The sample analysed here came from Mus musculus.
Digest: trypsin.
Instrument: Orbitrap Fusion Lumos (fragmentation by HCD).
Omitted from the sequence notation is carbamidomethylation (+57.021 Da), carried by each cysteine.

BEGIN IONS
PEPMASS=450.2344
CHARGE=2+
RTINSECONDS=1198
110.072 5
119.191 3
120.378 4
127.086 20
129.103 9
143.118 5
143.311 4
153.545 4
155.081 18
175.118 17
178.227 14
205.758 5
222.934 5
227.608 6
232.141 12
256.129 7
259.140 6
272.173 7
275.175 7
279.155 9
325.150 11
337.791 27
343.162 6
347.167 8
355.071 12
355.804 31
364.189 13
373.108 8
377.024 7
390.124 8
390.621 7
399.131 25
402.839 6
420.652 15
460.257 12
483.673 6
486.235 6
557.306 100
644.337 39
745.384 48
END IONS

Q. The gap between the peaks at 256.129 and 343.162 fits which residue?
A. Observed difference: 87.033. Matching residue: serine (S). Residue mass: 87.032.

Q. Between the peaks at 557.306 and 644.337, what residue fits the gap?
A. The gap comes to 87.031. The residue that fits is serine (S), residue mass 87.032.

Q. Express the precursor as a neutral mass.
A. First m/z − 1.00728, then × 2: 898.454 Da.

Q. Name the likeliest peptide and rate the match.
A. GPTSPSTPR (confidence 99%)

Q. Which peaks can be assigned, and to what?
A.
557.306,y(5)
745.384,y(7)
644.337,y(6)
127.086,a(2)
155.081,b(2)
175.118,y(1)
364.189,y(7)-H2O++
460.257,y(4)
325.150,b(4)-H2O
279.155,y(5)++
272.173,y(2)
256.129,b(3)
343.162,b(4)

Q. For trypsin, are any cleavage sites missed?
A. The peptide contains none.

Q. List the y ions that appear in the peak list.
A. y1, y2, y4, y5, y6 and y7.

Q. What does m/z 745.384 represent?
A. The ion at m/z 745.384 is y(7), corresponding to the last 7 residues (TSPSTPR), charge 1+.

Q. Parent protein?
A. Neural proliferation differentiation and control protein 1 (Npdc1, Q64322), residues 233 to 241.